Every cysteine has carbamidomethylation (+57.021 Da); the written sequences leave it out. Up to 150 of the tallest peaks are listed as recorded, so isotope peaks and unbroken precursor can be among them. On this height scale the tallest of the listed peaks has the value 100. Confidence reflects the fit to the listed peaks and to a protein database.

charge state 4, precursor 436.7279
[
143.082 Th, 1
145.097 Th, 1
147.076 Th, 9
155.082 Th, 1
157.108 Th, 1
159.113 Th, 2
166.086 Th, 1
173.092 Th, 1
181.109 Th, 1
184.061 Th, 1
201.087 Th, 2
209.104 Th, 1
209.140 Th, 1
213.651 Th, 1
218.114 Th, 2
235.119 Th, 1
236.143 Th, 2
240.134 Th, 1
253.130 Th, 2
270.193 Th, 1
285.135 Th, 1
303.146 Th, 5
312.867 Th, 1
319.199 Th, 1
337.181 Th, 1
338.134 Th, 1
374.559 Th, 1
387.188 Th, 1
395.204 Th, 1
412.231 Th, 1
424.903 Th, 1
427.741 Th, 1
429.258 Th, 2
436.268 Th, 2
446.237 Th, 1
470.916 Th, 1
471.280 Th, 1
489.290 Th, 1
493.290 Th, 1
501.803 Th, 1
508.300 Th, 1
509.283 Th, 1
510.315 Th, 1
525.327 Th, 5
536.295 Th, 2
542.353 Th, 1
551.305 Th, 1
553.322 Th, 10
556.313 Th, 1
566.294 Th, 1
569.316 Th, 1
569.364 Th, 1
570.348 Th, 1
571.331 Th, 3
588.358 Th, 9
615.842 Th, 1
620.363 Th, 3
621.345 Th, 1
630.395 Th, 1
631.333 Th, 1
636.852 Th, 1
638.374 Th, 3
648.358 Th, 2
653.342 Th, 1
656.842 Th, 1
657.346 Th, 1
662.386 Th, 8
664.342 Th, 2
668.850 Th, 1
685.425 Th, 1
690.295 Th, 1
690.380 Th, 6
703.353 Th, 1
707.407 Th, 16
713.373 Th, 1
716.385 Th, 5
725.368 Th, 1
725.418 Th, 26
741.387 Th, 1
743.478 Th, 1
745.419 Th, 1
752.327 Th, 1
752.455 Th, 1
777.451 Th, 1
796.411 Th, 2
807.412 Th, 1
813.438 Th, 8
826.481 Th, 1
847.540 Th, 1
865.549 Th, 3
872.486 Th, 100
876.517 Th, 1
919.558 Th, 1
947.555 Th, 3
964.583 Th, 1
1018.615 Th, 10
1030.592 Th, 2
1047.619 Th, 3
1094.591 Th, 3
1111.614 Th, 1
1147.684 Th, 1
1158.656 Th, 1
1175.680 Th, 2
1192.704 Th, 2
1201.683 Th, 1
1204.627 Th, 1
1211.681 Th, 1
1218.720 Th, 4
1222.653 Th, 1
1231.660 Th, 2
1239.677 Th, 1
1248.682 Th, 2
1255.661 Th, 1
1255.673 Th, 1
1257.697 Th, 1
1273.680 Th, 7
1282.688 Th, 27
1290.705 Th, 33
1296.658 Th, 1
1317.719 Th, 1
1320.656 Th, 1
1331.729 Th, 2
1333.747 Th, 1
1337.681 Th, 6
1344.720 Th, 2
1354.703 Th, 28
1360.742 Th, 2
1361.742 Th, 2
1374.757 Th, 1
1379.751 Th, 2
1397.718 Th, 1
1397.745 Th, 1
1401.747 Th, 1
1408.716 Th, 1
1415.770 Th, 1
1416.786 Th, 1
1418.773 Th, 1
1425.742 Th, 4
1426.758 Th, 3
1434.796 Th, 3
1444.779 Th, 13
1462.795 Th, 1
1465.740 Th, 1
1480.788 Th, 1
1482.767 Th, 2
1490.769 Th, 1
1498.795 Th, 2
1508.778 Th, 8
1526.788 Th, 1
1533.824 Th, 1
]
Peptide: RLRPDRVAM(+15.99)QDATAQ
Estimated confidence: 99%
Mods: oxidation on M9
Formula: C70H122N26O24S
Precursor mass error: -1.2 ppm
Explained intensity: 26%
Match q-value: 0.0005
Protein match: Probable aconitate hydratase, mitochondrial (aco-2, P34455)
Position in protein: 87-101
Organism: Caenorhabditis elegans
Specificity: one end was not made by the enzyme
Fragment matches:
m/z 1290.705: b_11-CH4SO
m/z 1354.703: b_11
m/z 147.076: y_1
m/z 1508.778: b_13-H2O
m/z 1337.681: b_11-NH3
m/z 1425.742: b_12
m/z 947.555: b_8-NH3
m/z 638.374: b_5
m/z 620.363: b_5-H2O
m/z 1094.591: b_9-NH3
m/z 1047.619: b_9-CH4SO
m/z 1175.680: b_10-CH4SO
m/z 201.087: y_2-NH3
m/z 218.114: y_2
m/z 1361.742: b_12-CH4SO
m/z 1498.795: a_13
m/z 1111.614: b_9
m/z 964.583: b_8
m/z 621.345: b_5-NH3
m/z 1239.677: b_10
m/z 713.373: b_12++
m/z 1211.681: a_10
m/z 213.651: b_3++
m/z 876.517: b_7-NH3
m/z 668.850: b_11-H2O++
m/z 1526.788: b_13
m/z 1397.745: a_12
m/z 556.313: b_9++
m/z 1462.795: b_13-CH4SO
m/z 1408.716: b_12-NH3
m/z 1222.653: b_10-NH3
m/z 777.451: b_6-NH3
m/z 1533.824: b_14-CH4SO
m/z 270.193: b_2

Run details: Species sampled: Caenorhabditis elegans. Conditions of this sample: strain: syp-4::ha(ie29); gfp::cosa-1(meIs8); genotype: HA-tagged SYP-4, GFP-tagged COSA-1; material: meiotic nuclei from germline; time: young adult (48 hours after L1); medium: peptone-enriched nematode growth medium with E. coli OP50; treatment: bait: anti-HA antibody (SYP-4::HA); extract: anti-HA immunoprecipitation, in-gel digestion. The proteins were cleaved with chymotrypsin.